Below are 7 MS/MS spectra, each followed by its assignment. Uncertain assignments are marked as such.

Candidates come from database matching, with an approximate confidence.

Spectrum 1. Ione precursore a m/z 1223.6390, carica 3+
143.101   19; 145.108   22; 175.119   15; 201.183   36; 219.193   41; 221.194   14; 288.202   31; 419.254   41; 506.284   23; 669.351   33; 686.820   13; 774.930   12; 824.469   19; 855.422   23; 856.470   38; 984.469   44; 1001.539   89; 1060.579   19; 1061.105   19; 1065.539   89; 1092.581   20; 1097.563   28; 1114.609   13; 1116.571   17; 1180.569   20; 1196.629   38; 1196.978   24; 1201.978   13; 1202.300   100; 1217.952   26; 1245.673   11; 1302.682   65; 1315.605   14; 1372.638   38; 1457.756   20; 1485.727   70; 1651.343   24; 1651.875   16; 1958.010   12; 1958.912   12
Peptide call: [iTRAQ8plex]-NSYWELW[Dioxidation]GLPLFDVK[iTRAQ8plex]DPASVM[Oxidation]FELR
Est. probability: 0.85
Other contenders: n/a
Modifications: an iTRAQ 8-plex tag on the N-terminus, dioxidation on W7, an iTRAQ 8-plex tag on K15 and oxidation on M21; Molecular formula: C157[13C]14H254N38[15N]2O47S; Calculated mass: 3667.8846 Da; Bond coverage: 14 of 24; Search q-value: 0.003; Organism: Phaeodactylum tricornutum
Fragment assignments: 175.119: y1, 288.202: y2, 419.254: b1, 506.284: b2, 669.351: b3, 824.469: y12-CH4SO++, 855.422: b4, 856.470: y12++, 984.469: b5, 1001.539: y9-CH4SO, 1060.579: y16-CH4SO++, 1065.539: y9, 1092.581: y16++, 1097.563: b6, 1116.571: y10-CH4SO, 1180.569: y10, 1202.300: p-CH4SO+++, 1217.952: p-NH3+++, 1302.682: b16++, 1315.605: b7, 1372.638: b8, 1485.727: b9

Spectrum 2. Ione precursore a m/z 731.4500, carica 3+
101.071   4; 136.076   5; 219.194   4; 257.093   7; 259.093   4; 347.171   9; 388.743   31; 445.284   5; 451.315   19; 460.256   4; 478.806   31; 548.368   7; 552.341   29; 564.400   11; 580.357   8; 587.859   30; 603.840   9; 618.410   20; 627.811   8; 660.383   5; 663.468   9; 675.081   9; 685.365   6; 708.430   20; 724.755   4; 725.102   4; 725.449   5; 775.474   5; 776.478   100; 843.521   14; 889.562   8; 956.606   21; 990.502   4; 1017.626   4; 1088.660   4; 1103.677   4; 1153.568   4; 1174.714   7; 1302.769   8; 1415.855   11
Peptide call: [iTRAQ8plex]-SLLPQIFAQLPVEK[iTRAQ8plex] isolated at M+1
Est. probability: 0.99
Other contenders: n/a
Modifications: an iTRAQ 8-plex tag on the N-terminus and an iTRAQ 8-plex tag on K14; Molecular formula: C89[13C]14H171N23[15N]2O26; Calculated mass: 2190.3237 Da; Bond coverage: 9 of 13; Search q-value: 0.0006; Organism: Phaeodactylum tricornutum
Fragment assignments: 101.071: Q immonium, 347.171: internal FAQ, 388.743: y4++, 445.284: y5++, 451.315: y1, 460.256: internal QIFA, 580.357: y2, 618.410: b3, 685.365: internal PQIFAQ, 725.102: p-H2O+++, 776.478: y4, 843.521: b5, 889.562: y5, 956.606: b6, 1017.626: y6, 1088.660: y7, 1103.677: b7, 1174.714: b8, 1302.769: b9, 1415.855: b10

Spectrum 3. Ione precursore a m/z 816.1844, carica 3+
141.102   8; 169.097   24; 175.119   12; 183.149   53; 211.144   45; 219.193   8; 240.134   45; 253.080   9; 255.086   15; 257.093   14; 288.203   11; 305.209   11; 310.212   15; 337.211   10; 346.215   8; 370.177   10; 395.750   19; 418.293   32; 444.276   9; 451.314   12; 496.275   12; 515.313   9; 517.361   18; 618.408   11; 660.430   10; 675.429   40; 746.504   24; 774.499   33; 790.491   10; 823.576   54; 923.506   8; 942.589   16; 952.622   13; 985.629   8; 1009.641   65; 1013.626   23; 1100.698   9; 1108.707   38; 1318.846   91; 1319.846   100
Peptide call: not identified

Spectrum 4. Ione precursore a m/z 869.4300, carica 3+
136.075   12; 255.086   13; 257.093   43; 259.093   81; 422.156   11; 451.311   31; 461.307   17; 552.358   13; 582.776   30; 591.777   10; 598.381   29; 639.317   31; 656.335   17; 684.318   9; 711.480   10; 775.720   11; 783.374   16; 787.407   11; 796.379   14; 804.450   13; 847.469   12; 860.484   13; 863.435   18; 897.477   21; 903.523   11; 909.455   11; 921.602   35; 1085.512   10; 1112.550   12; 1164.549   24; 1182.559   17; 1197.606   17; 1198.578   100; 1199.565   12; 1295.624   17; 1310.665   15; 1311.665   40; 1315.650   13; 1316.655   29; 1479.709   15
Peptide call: [iTRAQ8plex]-M[Dioxidation]AQEIDGTILGDEFEGYILR
Est. probability: 0.40
Other contenders: n/a
Fragment assignments: 136.075: Y immonium, 656.335: y11++, 796.379: b4, 863.435: p-H2O+++, 897.477: y7, 909.455: b5, 1164.549: b8-H2O, 1182.559: b8, 1198.578: y10, 1295.624: b9, 1311.665: y11

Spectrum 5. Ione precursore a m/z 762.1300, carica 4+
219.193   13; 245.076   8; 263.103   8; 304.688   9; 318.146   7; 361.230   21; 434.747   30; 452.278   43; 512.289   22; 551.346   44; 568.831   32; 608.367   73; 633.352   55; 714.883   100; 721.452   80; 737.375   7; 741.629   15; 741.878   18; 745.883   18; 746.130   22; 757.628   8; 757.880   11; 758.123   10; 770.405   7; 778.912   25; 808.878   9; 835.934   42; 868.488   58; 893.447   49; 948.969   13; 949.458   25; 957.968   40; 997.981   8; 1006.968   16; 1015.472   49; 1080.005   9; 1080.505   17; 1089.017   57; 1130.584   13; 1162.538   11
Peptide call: [iTRAQ8plex]-FVGLM[Oxidation]FDEDNQYELSEERAK[iTRAQ8plex] isolated at M+1
Est. probability: 0.99
Other contenders: n/a
Modifications: an iTRAQ 8-plex tag on the N-terminus, oxidation on M5 and an iTRAQ 8-plex tag on K20; Molecular formula: C120[13C]14H206N32[15N]2O44S; Calculated mass: 3043.5058 Da; Bond coverage: 14 of 19; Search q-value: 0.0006; Organism: Phaeodactylum tricornutum
Fragment assignments: 245.076: internal DE, 263.103: internal FD, 318.146: internal GLM[Oxidation], 452.278: b1, 512.289: y6++, 551.346: b2, 568.831: y7++, 608.367: b3, 633.352: y8++, 714.883: y9++, 721.452: b4, 745.883: p-CH4SO++++, 746.130: p-CH4SO++++ 13C, 757.628: p-NH3++++, 757.880: p-NH3++++ 13C, 770.405: y10-NH3++, 778.912: y10++, 835.934: y11++, 868.488: b5, 893.447: y12++, 948.969: y13-H2O++, 949.458: y13-NH3++, 957.968: y13++, 1006.968: y14-NH3++, 1015.472: y14++, 1080.005: y15-H2O++, 1080.505: y15-NH3++, 1089.017: y15++, 1130.584: b7, 1162.538: y16++

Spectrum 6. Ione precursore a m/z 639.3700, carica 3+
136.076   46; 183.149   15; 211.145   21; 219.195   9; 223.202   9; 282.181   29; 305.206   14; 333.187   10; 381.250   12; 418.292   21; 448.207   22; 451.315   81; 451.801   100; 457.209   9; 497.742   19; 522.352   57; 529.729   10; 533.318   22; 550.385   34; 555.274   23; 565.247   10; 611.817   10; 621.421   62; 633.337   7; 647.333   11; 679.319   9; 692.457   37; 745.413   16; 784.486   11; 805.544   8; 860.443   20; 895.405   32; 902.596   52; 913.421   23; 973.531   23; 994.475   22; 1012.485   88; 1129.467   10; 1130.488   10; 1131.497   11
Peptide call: [iTRAQ8plex]-DGDSFSVPLAVAK[iTRAQ8plex] isolated at M+2
Est. probability: 0.99
Other contenders: n/a
Modifications: an iTRAQ 8-plex tag on the N-terminus and an iTRAQ 8-plex tag on K13; Molecular formula: C72[13C]14H140N20[15N]2O26; Calculated mass: 1913.0720 Da; Bond coverage: 8 of 12; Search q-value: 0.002; Organism: Phaeodactylum tricornutum
Fragment assignments: 183.149: internal PL-CO, 211.145: internal PL, 282.181: internal PLA, 381.250: internal VPLA, 451.315: y1, 451.801: y6++, 522.352: y2, 621.421: y3, 679.319: b4, 692.457: y4, 805.544: y5, 895.405: b6-H2O, 902.596: y6, 913.421: b6, 994.475: b7-H2O, 1012.485: b7

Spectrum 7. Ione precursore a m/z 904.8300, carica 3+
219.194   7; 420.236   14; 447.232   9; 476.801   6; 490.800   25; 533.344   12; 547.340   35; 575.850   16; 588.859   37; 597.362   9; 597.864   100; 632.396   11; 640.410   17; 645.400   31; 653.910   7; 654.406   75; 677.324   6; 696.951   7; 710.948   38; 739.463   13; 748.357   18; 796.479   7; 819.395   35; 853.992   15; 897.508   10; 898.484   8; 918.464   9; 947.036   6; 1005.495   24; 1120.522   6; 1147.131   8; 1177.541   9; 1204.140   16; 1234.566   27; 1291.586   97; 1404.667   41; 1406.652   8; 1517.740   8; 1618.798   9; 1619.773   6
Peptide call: [iTRAQ8plex]-DK[iTRAQ8plex]GAITIIGGGDSVAATEQSGR isolated at M+1
Est. probability: 0.99
Other contenders: n/a
Modifications: an iTRAQ 8-plex tag on the N-terminus and an iTRAQ 8-plex tag on K2; Molecular formula: C100[13C]14H195N33[15N]2O40; Calculated mass: 2710.4711 Da; Bond coverage: 15 of 21; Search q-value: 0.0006; Organism: Phaeodactylum tricornutum
Fragment assignments: 420.236: b1, 447.232: y4, 490.800: b4++, 547.340: b5++, 588.859: b6-H2O++, 597.864: b6++, 645.400: b7-H2O++, 654.406: b7++, 677.324: y6, 710.948: b8++, 739.463: b9++, 748.357: y7, 796.479: b11++, 819.395: y8, 853.992: b12++, 897.508: b13++, 898.484: p-H2O+++, 918.464: y9, 947.036: b14++, 1005.495: y10, 1120.522: y11, 1177.541: y12, 1234.566: y13, 1291.586: y14, 1404.667: y15, 1517.740: y16, 1618.798: y17

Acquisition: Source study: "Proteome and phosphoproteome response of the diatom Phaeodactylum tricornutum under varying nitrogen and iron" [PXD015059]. The sample derives from Phaeodactylum tricornutum. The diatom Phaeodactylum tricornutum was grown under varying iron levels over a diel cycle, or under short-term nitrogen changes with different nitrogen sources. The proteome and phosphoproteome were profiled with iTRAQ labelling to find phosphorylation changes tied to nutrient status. The protease used was trypsin. Note that the instrument was LTQ Orbitrap Velos.